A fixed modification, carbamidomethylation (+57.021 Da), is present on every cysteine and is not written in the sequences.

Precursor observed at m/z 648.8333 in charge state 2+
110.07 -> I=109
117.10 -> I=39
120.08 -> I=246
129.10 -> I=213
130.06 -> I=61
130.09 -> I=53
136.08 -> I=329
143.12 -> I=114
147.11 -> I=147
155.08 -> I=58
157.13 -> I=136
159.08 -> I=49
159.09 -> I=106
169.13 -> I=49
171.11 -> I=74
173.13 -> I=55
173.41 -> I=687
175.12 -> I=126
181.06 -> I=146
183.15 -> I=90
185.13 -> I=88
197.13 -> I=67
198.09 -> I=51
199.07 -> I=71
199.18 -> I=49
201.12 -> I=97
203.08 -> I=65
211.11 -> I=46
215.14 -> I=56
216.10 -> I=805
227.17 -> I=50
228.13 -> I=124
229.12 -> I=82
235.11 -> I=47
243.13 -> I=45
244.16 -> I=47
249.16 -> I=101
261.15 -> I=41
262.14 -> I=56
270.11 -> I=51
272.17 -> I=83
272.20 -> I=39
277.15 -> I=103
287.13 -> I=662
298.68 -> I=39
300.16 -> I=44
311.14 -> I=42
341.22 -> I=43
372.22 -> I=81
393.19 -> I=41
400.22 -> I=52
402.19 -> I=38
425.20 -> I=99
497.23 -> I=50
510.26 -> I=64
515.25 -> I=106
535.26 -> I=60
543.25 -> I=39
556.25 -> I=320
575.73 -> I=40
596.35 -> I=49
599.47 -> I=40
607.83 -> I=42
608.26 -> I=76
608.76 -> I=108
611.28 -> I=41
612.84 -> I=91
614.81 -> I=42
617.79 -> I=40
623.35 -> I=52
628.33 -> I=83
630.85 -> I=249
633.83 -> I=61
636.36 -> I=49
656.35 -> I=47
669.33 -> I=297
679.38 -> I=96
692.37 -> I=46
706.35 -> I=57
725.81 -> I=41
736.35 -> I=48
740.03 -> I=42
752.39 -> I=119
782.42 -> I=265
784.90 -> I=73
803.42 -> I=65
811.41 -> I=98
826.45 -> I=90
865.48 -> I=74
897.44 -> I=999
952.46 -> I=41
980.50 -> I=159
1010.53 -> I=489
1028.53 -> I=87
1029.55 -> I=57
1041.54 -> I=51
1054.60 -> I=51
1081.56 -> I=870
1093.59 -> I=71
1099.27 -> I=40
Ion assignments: y6 = 897.44, y8 = 1081.56, b2 = 216.10, b3 = 287.13, y7 = 1010.53, immonium Y = 136.08, y3 = 556.25, y4 = 669.33, y5 = 782.42, int AI-CO = 157.13, y1 = 175.12, immonium W = 159.09, b5 = 515.25, int LY = 277.15, int LY-CO = 249.16, int ID-CO = 201.12, int AI = 185.13, b6 = 628.33, int ID = 229.12, a4 = 372.22, b2-NH3 = 199.07, b4 = 400.22, b2-H2O = 198.09, b3-NH3 = 270.11, b5-H2O = 497.23, int LL = 227.17, int LL-CO = 199.18, int AID = 300.16, y2 = 393.19
Peptide: SQAIDLLYW(diox)R
Est. probability: 90%
Could also be: none in contention
Modified residues: dioxidation on W9 | Elemental formula: C59H89N15O18 | Monoisotopic mass: 1295.6510 Da | Intensity explained: 53% | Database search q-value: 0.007 | Order not shown by the fragments: S1-Q2

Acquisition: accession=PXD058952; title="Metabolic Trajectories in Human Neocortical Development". This one is from Homo sapiens. The peptides come from proteins digested with trypsin. Tandem mass spectra were obtained on Orbitrap Fusion by means of HCD fragmentation.